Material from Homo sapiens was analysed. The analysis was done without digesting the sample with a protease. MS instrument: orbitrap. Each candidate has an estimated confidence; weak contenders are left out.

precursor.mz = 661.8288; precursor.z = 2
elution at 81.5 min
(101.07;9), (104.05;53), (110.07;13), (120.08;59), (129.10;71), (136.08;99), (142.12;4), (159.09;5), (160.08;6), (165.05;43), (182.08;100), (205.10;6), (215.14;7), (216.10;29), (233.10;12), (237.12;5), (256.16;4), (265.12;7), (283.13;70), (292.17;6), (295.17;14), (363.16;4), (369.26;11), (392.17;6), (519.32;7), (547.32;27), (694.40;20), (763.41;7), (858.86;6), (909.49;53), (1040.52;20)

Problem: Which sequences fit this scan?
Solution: KYAALFSQMTY [confident, 99%]

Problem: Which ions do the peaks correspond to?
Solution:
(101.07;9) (Q immonium), (104.05;53) (M immonium), (110.07;13) (unknown), (120.08;59) (F immonium), (129.10;71) (unknown), (136.08;99) (Y immonium), (142.12;4) (unknown), (159.09;5) (unknown), (160.08;6) (unknown), (165.05;43) (unknown), (182.08;100) (y1), (205.10;6) (internal MT-CO), (215.14;7) (unknown), (216.10;29) (internal SQ), (233.10;12) (internal MT), (237.12;5) (unknown), (256.16;4) (internal AAL), (265.12;7) (y2-H2O), (283.13;70) (y2), (292.17;6) (b2), (295.17;14) (unknown), (363.16;4) (unknown), (369.26;11) (unknown), (392.17;6) (unknown), (519.32;7) (unknown), (547.32;27) (b5), (694.40;20) (b6), (763.41;7) (b7-H2O), (858.86;6) (unknown), (909.49;53) (b8), (1040.52;20) (b9)